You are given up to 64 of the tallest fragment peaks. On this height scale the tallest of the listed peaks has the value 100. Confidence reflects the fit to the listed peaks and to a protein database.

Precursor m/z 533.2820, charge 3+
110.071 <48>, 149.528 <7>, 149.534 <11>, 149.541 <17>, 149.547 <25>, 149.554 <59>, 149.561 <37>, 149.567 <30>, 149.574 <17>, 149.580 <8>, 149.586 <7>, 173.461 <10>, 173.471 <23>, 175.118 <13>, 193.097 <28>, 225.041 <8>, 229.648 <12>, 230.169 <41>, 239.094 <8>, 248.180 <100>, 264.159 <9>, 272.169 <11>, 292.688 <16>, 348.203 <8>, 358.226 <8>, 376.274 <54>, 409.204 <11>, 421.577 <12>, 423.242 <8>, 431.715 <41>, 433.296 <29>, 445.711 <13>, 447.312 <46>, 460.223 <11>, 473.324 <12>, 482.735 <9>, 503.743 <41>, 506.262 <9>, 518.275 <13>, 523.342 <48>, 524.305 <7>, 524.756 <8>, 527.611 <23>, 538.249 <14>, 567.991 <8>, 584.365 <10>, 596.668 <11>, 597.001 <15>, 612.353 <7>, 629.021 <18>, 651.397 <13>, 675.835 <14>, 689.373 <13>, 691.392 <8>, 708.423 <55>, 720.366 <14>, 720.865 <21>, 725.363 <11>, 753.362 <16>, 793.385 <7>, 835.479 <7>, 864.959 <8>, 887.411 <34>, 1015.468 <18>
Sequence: [+229.1629]-YD[+57.0215]STHGQFK[+229.1629] 70%
Peak annotations:
110.071 <48> = imm. H, 149.528 <7> = ?, 149.534 <11> = ?, 149.541 <17> = ?, 149.547 <25> = ?, 149.554 <59> = ?, 149.561 <37> = ?, 149.567 <30> = ?, 149.574 <17> = ?, 149.580 <8> = ?, 149.586 <7> = ?, 173.461 <10> = ?, 173.471 <23> = ?, 175.118 <13> = ?, 193.097 <28> = ?, 225.041 <8> = ?, 229.648 <12> = ?, 230.169 <41> = tag ion, 239.094 <8> = ?, 248.180 <100> = ?, 264.159 <9> = ?, 272.169 <11> = ?, 292.688 <16> = ?, 348.203 <8> = ?, 358.226 <8> = ?, 376.274 <54> = y1, 409.204 <11> = ?, 421.577 <12> = ?, 423.242 <8> = y5 2+, 431.715 <41> = ?, 433.296 <29> = ?, 445.711 <13> = b5 2+, 447.312 <46> = ?, 460.223 <11> = ?, 473.324 <12> = ?, 482.735 <9> = ?, 503.743 <41> = ?, 506.262 <9> = ?, 518.275 <13> = ?, 523.342 <48> = y2, 524.305 <7> = ?, 524.756 <8> = ?, 527.611 <23> = p-NH3 3+, 538.249 <14> = b7 2+, 567.991 <8> = ?, 584.365 <10> = ?, 596.668 <11> = ?, 597.001 <15> = ?, 612.353 <7> = ?, 629.021 <18> = ?, 651.397 <13> = y3, 675.835 <14> = ?, 689.373 <13> = ?, 691.392 <8> = y4-NH3, 708.423 <55> = y4, 720.366 <14> = ?, 720.865 <21> = ?, 725.363 <11> = a4, 753.362 <16> = b4, 793.385 <7> = ?, 835.479 <7> = ?, 864.959 <8> = ?, 887.411 <34> = ?, 1015.468 <18> = ?

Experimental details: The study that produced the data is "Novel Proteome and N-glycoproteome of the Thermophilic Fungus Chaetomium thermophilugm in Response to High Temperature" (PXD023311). Taxonomy: Thermochaetoides thermophila. Protein cleavage by trypsin. Instrument: Q Exactive Plus; fragmentation: HCD.